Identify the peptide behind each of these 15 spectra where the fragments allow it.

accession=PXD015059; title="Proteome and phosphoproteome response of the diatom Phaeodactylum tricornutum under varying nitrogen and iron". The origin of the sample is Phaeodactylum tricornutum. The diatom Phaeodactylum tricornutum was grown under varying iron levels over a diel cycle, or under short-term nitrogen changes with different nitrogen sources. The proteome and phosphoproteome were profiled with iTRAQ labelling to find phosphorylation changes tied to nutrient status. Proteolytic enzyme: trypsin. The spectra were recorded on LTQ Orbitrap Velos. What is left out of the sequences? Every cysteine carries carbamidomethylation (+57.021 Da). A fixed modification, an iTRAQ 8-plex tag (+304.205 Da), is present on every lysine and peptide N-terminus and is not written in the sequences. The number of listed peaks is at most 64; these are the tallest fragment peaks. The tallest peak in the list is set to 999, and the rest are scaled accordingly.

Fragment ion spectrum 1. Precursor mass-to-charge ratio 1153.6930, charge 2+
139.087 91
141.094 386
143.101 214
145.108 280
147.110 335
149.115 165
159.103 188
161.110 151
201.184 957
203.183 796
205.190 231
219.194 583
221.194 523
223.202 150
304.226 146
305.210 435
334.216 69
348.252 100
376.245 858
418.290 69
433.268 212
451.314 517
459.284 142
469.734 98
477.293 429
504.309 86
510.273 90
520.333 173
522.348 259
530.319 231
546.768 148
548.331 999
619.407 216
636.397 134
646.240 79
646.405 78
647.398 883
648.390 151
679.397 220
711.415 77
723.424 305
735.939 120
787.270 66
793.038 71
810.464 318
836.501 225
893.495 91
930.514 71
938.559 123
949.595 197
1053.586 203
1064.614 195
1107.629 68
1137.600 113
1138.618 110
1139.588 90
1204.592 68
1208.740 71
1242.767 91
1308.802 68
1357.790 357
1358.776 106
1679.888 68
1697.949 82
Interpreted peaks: whole tag (305.21) | a1 (348.25) | b1 (376.25) | y1 (451.31) | b2-H2O (459.28) | b2 (477.29) | a3 (520.33) | y2 (522.35) | b3-H2O (530.32) | b3 (548.33) | a4 (619.41) | y3 (636.40) | b4 (647.40) | b7++ (679.40) | y4 (723.42) | b8++ (735.94) | b5 (810.46) | y5 (836.50) | y6 (949.60) | y7 (1064.61) | b6 (1242.77) | b7 (1357.79)
Sequence: ATAVYKDLLSNAK 99%
Measured neutral mass: 2305.371 Da; Order taken from the database: none

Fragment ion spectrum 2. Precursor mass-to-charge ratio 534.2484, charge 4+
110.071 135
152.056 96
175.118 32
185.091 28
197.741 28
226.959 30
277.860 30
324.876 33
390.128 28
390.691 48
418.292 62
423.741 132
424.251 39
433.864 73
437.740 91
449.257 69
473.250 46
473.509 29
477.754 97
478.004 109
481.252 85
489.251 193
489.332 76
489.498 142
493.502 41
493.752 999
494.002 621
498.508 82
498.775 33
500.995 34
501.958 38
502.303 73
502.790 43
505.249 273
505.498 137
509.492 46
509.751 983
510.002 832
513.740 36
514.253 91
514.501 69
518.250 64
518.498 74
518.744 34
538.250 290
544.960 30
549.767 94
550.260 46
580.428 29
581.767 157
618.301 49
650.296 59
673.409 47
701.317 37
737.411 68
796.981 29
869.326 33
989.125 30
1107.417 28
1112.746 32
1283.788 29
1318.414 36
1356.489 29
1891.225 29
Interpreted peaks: immonium H (110.07) | y1 (175.12) | y7++ (390.69) | b1 (418.29) | b5++ (437.74) | b6++ (481.25) | b2 (489.33) | precursor-H3PO4++++ (509.75) | precursor-H3PO4++++ isotope (510.00) | precursor-CH4SO++++ (518.25) | precursor-CH4SO++++ isotope (518.50) | precursor-CH4SO++++ 2nd isotope (518.74) | y10-H3PO4++ (538.25) | y11-H3PO4++ (581.77) | y12-H3PO4++ (650.30) | b4 (737.41)
Sequence: LAM[Oxidation]THSPS[Phospho]EGSM[Oxidation]ASRR 65%; alternatively LAM[Oxidation]THSPSEGSM[Oxidation]AS[Phospho]RR 15%; alternatively LAM[Oxidation]THSPSEGS[Phospho]M[Oxidation]ASRR 5%
Measured neutral mass: 2132.964 Da

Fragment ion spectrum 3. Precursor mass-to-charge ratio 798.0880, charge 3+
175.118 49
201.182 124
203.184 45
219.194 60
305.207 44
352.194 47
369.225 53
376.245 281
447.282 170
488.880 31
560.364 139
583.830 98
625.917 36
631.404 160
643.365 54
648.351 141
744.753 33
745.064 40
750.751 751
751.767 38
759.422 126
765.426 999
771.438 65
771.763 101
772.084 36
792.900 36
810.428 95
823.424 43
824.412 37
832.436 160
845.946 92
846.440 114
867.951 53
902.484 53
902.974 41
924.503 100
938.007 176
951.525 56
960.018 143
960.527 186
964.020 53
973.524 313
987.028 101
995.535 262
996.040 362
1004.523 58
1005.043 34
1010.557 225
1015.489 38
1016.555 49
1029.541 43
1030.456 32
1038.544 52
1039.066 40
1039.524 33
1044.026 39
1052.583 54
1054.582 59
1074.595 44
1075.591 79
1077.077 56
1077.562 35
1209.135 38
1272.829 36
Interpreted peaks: y1 (175.12) | y3-NH3 (352.19) | y3 (369.23) | b1 (376.25) | b2 (447.28) | b3 (560.36) | y11++ (583.83) | b4 (631.40) | y12++ (648.35) | precursor-H3PO4+++ (765.43) | b13-H2O++ (824.41) | y16-H3PO4++ (832.44) | y17-H3PO4++ (867.95) | y18-H3PO4++ (924.50) | y19-H3PO4++ (960.02) | y19-H3PO4++ isotope (960.53) | y10 (1010.56)
Sequence: AALAPTTS[Phospho]ERPSVTTVGPPR 35%; alternatively AALAPT[Phospho]TSERPSVTTVGPPR 35%; alternatively AALAPTT[Phospho]SERPSVTTVGPPR 15%
Measured neutral mass: 2391.242 Da

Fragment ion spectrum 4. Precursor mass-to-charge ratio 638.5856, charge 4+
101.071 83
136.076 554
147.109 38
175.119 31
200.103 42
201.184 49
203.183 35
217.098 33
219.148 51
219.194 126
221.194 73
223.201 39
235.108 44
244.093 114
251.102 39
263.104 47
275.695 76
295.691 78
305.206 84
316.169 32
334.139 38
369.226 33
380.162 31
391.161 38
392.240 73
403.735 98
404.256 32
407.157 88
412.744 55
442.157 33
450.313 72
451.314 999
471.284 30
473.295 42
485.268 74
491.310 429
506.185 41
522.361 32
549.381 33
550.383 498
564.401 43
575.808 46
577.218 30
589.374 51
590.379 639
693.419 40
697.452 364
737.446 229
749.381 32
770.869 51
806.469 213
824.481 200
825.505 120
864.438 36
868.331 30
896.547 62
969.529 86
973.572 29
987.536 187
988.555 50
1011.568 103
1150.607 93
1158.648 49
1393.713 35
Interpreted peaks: immonium Q (101.07) | immonium Y (136.08) | internal AQ (200.10) | internal FS-H2O (217.10) | internal FS (235.11) | internal DQ (244.09) | internal SY (251.10) | y2++ (275.70) | internal FDA (334.14) | internal DQF (391.16) | b1 (392.24) | internal YDQ (407.16) | internal YYD (442.16) | y1 (451.31) | b2-H2O (473.30) | b2 (491.31) | internal DQFD (506.19) | y2 (550.38) | b3 (590.38) | y3 (697.45) | b4 (737.45) | b5-H2O (806.47) | b5 (824.48) | y4 (825.51) | y11++ (864.44) | y5 (896.55) | b6-H2O (969.53) | b6 (987.54) | y6 (1011.57) | b7 (1150.61) | y7 (1158.65) | b9 (1393.71)
Sequence: SVVFSYYDQFDAQFVK 99%
Measured neutral mass: 2550.313 Da; Order taken from the database: D8-Q9

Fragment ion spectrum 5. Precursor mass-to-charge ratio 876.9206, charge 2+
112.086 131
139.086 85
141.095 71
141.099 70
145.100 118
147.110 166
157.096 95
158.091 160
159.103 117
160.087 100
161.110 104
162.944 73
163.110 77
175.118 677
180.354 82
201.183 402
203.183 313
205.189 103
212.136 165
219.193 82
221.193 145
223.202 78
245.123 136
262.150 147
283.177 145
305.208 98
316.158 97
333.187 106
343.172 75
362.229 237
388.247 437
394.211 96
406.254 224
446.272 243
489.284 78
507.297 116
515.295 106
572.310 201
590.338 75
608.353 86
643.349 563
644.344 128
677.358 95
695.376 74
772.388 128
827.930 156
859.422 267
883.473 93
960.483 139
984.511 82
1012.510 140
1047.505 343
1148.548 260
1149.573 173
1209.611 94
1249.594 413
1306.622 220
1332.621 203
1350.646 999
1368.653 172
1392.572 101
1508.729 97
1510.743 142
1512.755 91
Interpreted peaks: immonium R-NH3 (112.09) | y1-NH3 (158.09) | y1 (175.12) | y2-NH3 (245.12) | y2 (262.15) | y3-NH3 (316.16) | y3 (333.19) | b1 (406.25) | y4 (446.27) | y5-H3PO4 (515.30) | y6-H3PO4 (572.31) | b3-H2O (590.34) | b3 (608.35) | y7-H3PO4 (643.35) | b4 (695.38) | y8-H3PO4 (772.39) | precursor-H3PO4++ (827.93) | y9-H3PO4 (859.42) | b6 (883.47) | y10-H3PO4 (960.48) | a7 (984.51) | b7 (1012.51) | y11-H3PO4 (1047.51) | y12-H3PO4 (1148.55) | b10-H3PO4 (1209.61) | y13-H3PO4 (1249.59)
Sequence: TTTSTSEAGS[Phospho]LASR 99%
Measured neutral mass: 1751.827 Da; Order taken from the database: T5-S6, A8-S10

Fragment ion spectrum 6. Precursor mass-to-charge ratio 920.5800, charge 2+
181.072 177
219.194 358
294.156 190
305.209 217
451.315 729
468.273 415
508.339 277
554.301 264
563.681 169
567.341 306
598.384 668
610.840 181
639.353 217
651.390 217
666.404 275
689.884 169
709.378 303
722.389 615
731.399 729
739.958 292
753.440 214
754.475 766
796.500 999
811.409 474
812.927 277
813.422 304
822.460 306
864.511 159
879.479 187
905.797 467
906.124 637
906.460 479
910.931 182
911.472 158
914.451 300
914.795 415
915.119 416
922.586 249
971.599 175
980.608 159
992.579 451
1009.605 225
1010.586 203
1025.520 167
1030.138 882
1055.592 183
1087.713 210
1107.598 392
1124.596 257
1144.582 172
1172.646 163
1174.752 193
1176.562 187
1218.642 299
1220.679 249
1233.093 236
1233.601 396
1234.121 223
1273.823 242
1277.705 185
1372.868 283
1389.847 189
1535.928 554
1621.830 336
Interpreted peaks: whole tag (305.21) | y1 (451.32) | b1 (468.27) | b2 (567.34) | b3 (666.40) | b4 (753.44) | y7 (1087.71) | y8 (1174.75) | y9 (1273.82) | y10 (1372.87) | b10 (1389.85)
Sequence: YVVSPAIELLK 90%
Measured neutral mass: 1839.145 Da; Order taken from the database: P5-L10

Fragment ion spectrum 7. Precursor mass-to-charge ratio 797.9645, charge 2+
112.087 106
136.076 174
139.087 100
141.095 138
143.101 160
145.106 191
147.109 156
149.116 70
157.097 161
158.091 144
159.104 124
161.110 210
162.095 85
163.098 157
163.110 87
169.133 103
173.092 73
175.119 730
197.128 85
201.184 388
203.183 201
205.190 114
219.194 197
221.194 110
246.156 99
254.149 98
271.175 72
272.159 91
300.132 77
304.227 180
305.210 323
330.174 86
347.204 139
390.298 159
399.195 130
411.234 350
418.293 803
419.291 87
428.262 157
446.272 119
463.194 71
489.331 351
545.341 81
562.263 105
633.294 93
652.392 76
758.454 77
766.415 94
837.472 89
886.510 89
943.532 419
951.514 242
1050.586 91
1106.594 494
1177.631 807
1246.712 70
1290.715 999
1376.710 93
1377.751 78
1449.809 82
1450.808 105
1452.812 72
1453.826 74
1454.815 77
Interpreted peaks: immonium R-NH3 (112.09) | immonium Y (136.08) | y1-NH3 (158.09) | internal TA (173.09) | y1 (175.12) | y2 (246.16) | internal VTA-H2O (254.15) | internal VTA (272.16) | internal GGAN (300.13) | whole tag (305.21) | y3-NH3 (330.17) | y3 (347.20) | a1 (390.30) | b1 (418.29) | y4-H2O (428.26) | y4 (446.27) | b2 (489.33) | y5 (545.34) | b3 (652.39) | y7 (758.45) | b6 (837.47) | y9 (886.51) | y10 (943.53) | b7 (951.51) | b8 (1050.59) | y11 (1106.59) | y12 (1177.63)
Sequence: LAYGGANVVVTAR 99%
Measured neutral mass: 1593.914 Da; Order taken from the database: G5-A6

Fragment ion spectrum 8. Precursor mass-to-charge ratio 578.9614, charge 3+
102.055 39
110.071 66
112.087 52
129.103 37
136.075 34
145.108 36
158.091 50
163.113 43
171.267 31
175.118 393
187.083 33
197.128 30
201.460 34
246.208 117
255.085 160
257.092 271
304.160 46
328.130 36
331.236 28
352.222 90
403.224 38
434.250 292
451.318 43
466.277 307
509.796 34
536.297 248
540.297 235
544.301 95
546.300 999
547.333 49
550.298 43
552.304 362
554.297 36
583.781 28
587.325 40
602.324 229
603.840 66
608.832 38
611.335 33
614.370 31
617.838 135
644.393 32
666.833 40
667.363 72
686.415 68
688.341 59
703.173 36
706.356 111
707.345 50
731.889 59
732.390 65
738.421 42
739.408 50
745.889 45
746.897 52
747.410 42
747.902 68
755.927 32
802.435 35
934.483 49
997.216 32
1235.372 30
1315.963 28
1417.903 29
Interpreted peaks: immonium E (102.06) | immonium R-NH3 (112.09) | y1-NH3 (158.09) | y1 (175.12) | y2 (304.16) | b3++ (352.22) | y3 (403.22) | b1 (434.25) | b5++ (466.28) | b6++ (509.80) | b7-H3PO4++ (544.30) | precursor-H3PO4+++ (546.30) | b2 (547.33) | y4 (550.30) | y10-H3PO4++ (602.32) | b8-H3PO4++ (617.84) | b8++ (666.83) | b9-H3PO4++ (667.36) | b3-NH3 (686.42) | y6-H3PO4 (706.36) | b9-H2O++ (707.35) | b10-H3PO4++ (731.89) | b10-H3PO4++ isotope (732.39)
Sequence: ELRLDSS[Phospho]FVER 75%; alternatively ELRLDS[Phospho]SFVER 25%
Measured neutral mass: 1733.862 Da

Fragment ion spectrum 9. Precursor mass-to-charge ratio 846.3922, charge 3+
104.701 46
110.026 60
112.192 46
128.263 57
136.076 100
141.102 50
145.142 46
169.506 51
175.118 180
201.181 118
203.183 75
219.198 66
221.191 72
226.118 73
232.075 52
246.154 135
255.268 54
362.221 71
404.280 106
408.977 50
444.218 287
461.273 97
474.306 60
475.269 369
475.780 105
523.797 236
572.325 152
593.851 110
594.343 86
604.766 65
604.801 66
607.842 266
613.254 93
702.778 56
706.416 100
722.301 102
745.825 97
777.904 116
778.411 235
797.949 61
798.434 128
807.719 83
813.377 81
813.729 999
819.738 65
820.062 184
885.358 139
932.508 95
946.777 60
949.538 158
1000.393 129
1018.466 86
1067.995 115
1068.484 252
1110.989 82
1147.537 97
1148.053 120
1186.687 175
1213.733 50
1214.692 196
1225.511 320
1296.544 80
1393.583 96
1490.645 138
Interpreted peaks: immonium Y (136.08) | y1 (175.12) | internal PQ (226.12) | y2 (246.15) | b3++ (362.22) | b1 (404.28) | y4-H3PO4 (444.22) | b5++ (475.27) | b6++ (523.80) | b7++ (572.33) | b8++ (607.84) | y10-H3PO4++ (613.25) | b3-NH3 (706.42) | y6-H3PO4 (722.30) | y13-H3PO4++ (745.83) | b11++ (777.90) | precursor-H3PO4+++ (813.73) | y7-H3PO4 (885.36) | b5-NH3 (932.51) | b5 (949.54) | y8-H3PO4 (1000.39) | y17-H3PO4++ (1018.47) | a8 (1186.69) | b8 (1214.69) | y10-H3PO4 (1225.51) | y11-H3PO4 (1296.54) | y12-H3PO4 (1393.58) | y13-H3PO4 (1490.65)
Sequence: VYRPEPPAPQDYYDES[Phospho]AR 99%
Measured neutral mass: 2536.155 Da; Order taken from the database: Y2-R3, P4-E5, P9-D11, Y12-S16

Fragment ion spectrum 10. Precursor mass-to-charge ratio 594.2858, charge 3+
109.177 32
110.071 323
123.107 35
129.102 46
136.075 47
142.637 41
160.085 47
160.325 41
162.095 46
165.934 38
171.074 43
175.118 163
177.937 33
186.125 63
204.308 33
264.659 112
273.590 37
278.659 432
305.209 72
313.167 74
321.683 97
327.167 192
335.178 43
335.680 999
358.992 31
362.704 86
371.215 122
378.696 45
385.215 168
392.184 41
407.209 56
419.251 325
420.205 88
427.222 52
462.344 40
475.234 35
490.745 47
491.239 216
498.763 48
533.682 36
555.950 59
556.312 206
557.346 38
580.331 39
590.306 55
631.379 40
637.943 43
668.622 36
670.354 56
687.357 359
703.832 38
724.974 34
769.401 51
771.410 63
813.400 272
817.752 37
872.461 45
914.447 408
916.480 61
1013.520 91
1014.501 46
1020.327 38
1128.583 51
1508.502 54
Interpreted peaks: immonium H (110.07) | y1 (175.12) | b2++ (278.66) | whole tag (305.21) | b3-NH3++ (327.17) | b3++ (335.68) | y7-H3PO4++ (378.70) | b4++ (385.22) | b1 (419.25) | y3 (420.21) | b5-NH3++ (427.22) | y4 (491.24) | b7-H3PO4++ (498.76) | b2 (556.31) | y5 (590.31) | b3 (670.35) | y6 (687.36) | y8-H3PO4 (813.40) | y9-H3PO4 (914.45) | y10-H3PO4 (1013.52)
Sequence: NHNVTGS[Phospho]PVAMNR 99%
Measured neutral mass: 1779.836 Da; Order taken from the database: T5-S7, M11-N12

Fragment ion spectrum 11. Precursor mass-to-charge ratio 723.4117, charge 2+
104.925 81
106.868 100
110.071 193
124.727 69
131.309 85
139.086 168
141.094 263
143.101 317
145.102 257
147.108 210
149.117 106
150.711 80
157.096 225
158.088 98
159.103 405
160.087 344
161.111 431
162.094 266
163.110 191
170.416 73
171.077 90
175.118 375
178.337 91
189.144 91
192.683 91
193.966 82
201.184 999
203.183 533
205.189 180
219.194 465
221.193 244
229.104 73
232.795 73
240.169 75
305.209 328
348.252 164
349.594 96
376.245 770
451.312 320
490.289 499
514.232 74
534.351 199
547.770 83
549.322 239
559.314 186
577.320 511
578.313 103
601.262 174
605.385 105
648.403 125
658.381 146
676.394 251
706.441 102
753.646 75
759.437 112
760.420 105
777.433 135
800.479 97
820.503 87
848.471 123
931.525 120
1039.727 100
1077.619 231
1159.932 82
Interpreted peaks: whole tag (305.21) | a1 (348.25) | b1 (376.25) | y1 (451.31) | b2 (490.29) | y2-CH4SO (534.35) | a3 (549.32) | b3-H2O (559.31) | b3 (577.32) | y3-CH4SO (605.39) | b4-H2O (658.38) | b4 (676.39) | b5 (777.43) | b6 (848.47)
Sequence: ANSVTAM[Oxidation]K 99%
Measured neutral mass: 1444.809 Da; Order taken from the database: none

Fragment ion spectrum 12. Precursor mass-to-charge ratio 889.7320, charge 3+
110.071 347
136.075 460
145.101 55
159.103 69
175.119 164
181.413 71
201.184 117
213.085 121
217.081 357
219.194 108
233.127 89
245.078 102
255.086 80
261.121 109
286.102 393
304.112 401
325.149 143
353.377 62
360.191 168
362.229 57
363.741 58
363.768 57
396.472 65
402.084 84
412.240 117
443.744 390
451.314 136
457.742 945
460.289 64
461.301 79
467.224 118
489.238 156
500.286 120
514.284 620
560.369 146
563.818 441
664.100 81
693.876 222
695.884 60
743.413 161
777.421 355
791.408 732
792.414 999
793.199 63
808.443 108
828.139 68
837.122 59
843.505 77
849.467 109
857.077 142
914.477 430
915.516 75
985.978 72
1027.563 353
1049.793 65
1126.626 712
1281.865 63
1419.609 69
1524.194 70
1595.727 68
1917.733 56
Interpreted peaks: immonium H (110.07) | immonium Y (136.08) | y2-H3PO4 (217.08) | internal PY-CO (233.13) | internal PY (261.12) | y3-H3PO4 (304.11) | internal VPY (360.19) | b1 (362.23) | y3 (402.08) | b6++ (457.74) | b2 (461.30) | b7++ (514.28) | b3 (560.37) | b8++ (563.82) | b10++ (693.88) | b11++ (743.41) | b5 (777.42) | precursor-H3PO4+++ (857.08) | b6 (914.48) | b7 (1027.56) | b8 (1126.63)
Sequence: GVVGCHIVPYVETEGNSYSS[Phospho]E 85%; alternatively GVVGCHIVPYVETEGNSYS[Phospho]SE 10%
Measured neutral mass: 2666.174 Da; Order taken from the database: G4-C5, P9-Y10, E12-Y18, S19-E21

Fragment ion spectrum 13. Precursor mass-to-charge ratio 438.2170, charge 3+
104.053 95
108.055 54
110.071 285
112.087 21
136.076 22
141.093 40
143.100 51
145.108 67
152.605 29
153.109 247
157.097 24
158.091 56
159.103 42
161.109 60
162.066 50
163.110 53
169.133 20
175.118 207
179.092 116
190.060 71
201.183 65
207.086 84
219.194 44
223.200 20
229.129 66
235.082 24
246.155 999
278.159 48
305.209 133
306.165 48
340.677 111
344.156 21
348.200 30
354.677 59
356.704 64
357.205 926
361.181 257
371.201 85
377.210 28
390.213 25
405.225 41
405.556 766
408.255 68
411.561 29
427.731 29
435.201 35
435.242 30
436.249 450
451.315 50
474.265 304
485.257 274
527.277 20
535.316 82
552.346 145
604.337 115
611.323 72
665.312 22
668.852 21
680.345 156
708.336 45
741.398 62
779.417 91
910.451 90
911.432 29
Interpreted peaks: immonium M (104.05) | immonium H (110.07) | immonium R-NH3 (112.09) | y1-NH3 (158.09) | y1 (175.12) | y2-NH3 (229.13) | y2 (246.16) | whole tag (305.21) | y5++ (306.17) | y6-H3PO4++ (340.68) | y3-NH3 (344.16) | y3 (361.18) | b4-H3PO4++ (371.20) | y7-H3PO4++ (390.21) | precursor-H3PO4+++ (405.56) | a1 (408.26) | b1 (436.25) | y4 (474.27) | b6-H3PO4++ (485.26) | b2 (535.32) | b3-H3PO4 (604.34) | y5 (611.32) | y6-H3PO4 (680.35) | b4-H3PO4 (741.40) | y7-H3PO4 (779.42)
Sequence: MVS[Phospho]HLDAR 99%
Measured neutral mass: 1311.629 Da; Order taken from the database: none

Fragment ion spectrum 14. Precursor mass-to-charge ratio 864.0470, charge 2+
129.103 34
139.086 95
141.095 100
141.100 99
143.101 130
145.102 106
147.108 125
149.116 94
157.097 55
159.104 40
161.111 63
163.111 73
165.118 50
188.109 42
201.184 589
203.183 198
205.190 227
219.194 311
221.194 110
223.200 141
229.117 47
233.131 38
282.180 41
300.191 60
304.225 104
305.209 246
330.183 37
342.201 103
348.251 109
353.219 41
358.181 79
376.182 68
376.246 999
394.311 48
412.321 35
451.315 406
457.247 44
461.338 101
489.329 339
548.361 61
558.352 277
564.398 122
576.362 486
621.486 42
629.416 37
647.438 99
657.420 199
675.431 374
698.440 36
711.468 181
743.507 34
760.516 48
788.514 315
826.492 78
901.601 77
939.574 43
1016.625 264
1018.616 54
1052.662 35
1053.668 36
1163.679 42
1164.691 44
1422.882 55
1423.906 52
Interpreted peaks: internal LD (229.12) | internal LSV-H2O (282.18) | internal LSV (300.19) | whole tag (305.21) | internal LLD (342.20) | a1 (348.25) | internal LDF (376.18) | b1 (376.25) | y1 (451.32) | a2 (461.34) | b2 (489.33) | a3 (548.36) | b3-H2O (558.35) | y2 (564.40) | b3 (576.36) | a4 (647.44) | b4-H2O (657.42) | b4 (675.43) | y3 (711.47) | a5 (760.52) | b5 (788.51) | y4 (826.49) | b6 (901.60) | y5 (939.57) | b7 (1016.63) | y6 (1052.66) | y6 isotope (1053.67) | b8 (1163.68) | b8 isotope (1164.69)
Sequence: ALSVLLDFLK 99%
Measured neutral mass: 1726.079 Da; Order taken from the database: none

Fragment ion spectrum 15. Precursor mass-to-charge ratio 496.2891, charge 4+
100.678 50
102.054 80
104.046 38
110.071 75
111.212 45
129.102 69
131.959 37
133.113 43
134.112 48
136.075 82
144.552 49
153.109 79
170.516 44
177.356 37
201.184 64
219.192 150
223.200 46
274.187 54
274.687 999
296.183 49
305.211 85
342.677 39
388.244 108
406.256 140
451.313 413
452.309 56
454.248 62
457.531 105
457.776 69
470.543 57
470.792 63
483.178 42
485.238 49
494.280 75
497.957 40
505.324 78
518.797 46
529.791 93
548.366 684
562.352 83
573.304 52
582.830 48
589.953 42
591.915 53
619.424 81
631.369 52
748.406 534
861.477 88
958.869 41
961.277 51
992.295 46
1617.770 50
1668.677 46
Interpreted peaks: immonium E (102.05) | y2++ (274.69) | whole tag (305.21) | b1 (406.26) | y1 (451.31) | b2 (505.32) | y2 (548.37) | b3 (562.35) | b5 (748.41)
Sequence: TVGGEIGSASSLAPK 90%
Measured neutral mass: 1981.127 Da; Order taken from the database: G4-E5, I6-A13